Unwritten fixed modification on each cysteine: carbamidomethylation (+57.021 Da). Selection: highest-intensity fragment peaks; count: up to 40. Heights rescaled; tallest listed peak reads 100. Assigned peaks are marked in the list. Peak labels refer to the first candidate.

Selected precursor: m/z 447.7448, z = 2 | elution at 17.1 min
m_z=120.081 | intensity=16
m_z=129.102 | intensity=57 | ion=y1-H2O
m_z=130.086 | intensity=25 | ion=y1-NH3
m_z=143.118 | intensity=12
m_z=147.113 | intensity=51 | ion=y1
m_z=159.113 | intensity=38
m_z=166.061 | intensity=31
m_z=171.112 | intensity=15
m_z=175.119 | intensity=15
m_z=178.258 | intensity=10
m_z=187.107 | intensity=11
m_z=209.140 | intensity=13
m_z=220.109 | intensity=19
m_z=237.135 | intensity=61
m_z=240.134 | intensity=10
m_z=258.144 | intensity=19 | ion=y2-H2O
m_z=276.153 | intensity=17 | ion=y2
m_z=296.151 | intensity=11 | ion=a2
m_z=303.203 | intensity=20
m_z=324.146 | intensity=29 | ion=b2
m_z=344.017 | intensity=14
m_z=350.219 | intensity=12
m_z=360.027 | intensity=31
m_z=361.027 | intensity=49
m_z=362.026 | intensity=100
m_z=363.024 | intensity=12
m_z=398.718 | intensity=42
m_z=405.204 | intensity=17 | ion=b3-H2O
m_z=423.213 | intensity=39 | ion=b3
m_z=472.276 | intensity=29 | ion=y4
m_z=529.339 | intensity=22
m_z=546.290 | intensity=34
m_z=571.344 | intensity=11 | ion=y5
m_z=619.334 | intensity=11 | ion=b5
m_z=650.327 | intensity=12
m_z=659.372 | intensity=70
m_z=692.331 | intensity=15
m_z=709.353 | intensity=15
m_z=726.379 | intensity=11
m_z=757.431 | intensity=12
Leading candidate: HWVPVEK (confidence 99%)
Formula: C43H63N11O10; Calculated mass: 893.4759 Da; Error: -1.0 ppm; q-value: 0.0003; Protein match: Dysferlin (Dysf, Q9ESD7); Position in protein: 1036-1042; Taxon: Mus musculus; Neutral mass: 893.475 Da; Order not fixed by the main ion series: H1-W2, P4-V5

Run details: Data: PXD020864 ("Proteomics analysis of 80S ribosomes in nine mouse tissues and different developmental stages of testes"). Taxon: Mus musculus. Conditions of this sample: material: kidney; time: adult; extract: 80S ribosome (monosome) proteins. Protein digestion was performed with trypsin. For these measurements the instrument was Orbitrap Fusion Lumos and fragmentation was done by HCD.